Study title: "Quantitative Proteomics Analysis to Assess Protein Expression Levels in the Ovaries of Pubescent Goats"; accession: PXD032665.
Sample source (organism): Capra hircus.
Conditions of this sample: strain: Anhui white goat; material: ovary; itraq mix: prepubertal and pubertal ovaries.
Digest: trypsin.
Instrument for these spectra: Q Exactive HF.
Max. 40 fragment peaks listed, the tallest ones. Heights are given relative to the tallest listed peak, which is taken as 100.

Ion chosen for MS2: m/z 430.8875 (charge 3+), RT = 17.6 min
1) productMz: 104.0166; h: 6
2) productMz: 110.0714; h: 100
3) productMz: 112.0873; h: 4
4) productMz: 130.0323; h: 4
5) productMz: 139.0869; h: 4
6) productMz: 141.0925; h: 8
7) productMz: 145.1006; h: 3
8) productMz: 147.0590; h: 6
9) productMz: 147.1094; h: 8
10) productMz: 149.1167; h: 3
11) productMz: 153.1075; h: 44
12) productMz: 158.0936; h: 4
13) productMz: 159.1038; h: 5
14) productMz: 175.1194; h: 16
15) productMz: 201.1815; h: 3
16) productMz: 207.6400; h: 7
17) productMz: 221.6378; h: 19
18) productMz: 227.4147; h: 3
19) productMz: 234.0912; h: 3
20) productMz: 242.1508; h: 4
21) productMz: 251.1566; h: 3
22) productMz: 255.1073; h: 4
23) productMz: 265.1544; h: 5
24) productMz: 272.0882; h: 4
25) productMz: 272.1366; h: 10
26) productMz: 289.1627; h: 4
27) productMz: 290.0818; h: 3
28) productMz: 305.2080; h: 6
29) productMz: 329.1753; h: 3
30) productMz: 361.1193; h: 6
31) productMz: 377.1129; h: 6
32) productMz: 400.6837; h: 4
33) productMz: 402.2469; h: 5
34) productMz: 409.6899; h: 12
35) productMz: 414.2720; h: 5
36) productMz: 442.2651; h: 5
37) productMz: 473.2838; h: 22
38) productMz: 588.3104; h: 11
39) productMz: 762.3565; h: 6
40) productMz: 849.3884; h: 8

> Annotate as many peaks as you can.
110.0714 -> H immonium, 473.2838 -> y4, 221.6378 -> b1 2+, 175.1194 -> y1, 409.6899 -> b4 2+, 588.3104 -> y5, 272.1366 -> y2-NH3, 849.3884 -> y7, 762.3565 -> y6, 377.1129 -> int. SC[Propionamide]D, 361.1193 -> int. C[Propionamide]DA, 442.2651 -> b1, 414.2720 -> a1, 402.2469 -> y3, 265.1544 -> b2 2+, 400.6837 -> b4-H2O 2+, 158.0936 -> y1-NH3, 112.0873 -> R-NH3 immonium, 289.1627 -> y2, 290.0818 -> int. C[Propionamide]D

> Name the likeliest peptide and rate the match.
[iTRAQ8plex]-HSC[Propionamide]DALNR (fairly confident, 90%)

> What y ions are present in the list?
y1, y2, y3, y4, y5, y6 and y7.